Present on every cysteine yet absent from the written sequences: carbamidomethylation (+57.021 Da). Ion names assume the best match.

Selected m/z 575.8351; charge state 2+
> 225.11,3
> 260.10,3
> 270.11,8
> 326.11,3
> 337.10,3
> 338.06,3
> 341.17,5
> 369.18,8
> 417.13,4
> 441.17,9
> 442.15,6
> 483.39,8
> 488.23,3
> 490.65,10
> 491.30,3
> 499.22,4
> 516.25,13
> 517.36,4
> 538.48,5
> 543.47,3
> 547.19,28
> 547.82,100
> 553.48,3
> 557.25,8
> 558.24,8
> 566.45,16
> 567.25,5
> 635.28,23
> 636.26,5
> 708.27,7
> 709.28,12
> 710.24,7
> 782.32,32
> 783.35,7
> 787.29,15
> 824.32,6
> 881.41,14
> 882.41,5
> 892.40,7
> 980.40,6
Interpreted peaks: b3 270.11, a4 341.17, b4 369.18, y7++ 441.17, a5 488.23, y8++ 490.65, b5 516.25, b5 isotope 517.36, y5 635.28, y5 isotope 636.26, y6 782.32, y6 isotope 783.35, y7 881.41, y7 isotope 882.41, y8 980.40
Putative peptide: VAVVFPLSYR (99%)
Mods: none | Formula: C56H87N13O13 | Theoretical neutral mass: 1149.6546 Da | Precursor mass error: +0.9 ppm | Intensity explained: 36% | Backbone bonds with an ion: 4 of 9 | Measured neutral mass: 1149.656 Da | Order not fixed by the main ion series: V1-A2, P6-R10

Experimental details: Synthetic tryptic peptides representing human proteins were made in pools of about 1,000 peptides and measured by LC-MS/MS. Runs differ by peptide pool and by fragmentation method (HCD, CID, ETD, EThCD), to build a spectral library for deep-learning spectrum prediction. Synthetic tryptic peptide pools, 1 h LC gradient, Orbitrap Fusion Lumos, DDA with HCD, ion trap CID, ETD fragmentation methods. Ions fragmented via CID. Expect fragment mass errors of up to 0.5 m/z. Origin: chemical peptide synthesis.